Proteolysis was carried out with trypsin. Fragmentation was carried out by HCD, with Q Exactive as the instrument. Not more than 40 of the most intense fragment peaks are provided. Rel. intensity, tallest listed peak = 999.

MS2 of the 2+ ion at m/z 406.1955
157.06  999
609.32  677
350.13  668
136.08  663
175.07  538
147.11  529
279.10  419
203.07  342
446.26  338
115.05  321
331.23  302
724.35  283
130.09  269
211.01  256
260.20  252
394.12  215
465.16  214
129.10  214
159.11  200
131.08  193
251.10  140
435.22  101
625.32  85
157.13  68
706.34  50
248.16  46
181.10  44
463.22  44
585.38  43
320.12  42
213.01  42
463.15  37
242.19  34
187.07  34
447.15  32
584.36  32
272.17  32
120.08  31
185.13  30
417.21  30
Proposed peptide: SDYDAIK 0.99
Modifications: none; Theoretical neutral mass: 810.3759 Da; Precursor mass error: +0.6 ppm
Peak identities:
157.06  999 ?
609.32  677 y5
350.13  668 YDA internal
136.08  663 immonium Y
175.07  538 a2
147.11  529 y1
279.10  419 DY internal
203.07  342 b2
446.26  338 y4
115.05  321 ?
331.23  302 y3
724.35  283 y6
130.09  269 y1-NH3
211.01  256 ?
260.20  252 y2
394.12  215 DYD internal
465.16  214 DYDA internal
129.10  214 y1-H2O
159.11  200 ?
131.08  193 ?
251.10  140 DY-CO internal
435.22  101 ?
625.32  85 ?
157.13  68 AI-CO internal
706.34  50 y6-H2O
248.16  46 ?
181.10  44 ?
463.22  44 YDAI internal
585.38  43 ?
320.12  42 ?
213.01  42 ?
463.15  37 b4-H2O
242.19  34 y2-H2O
187.07  34 DA internal
447.15  32 ?
584.36  32 ?
272.17  32 ?
120.08  31 ?
185.13  30 AI internal
417.21  30 ?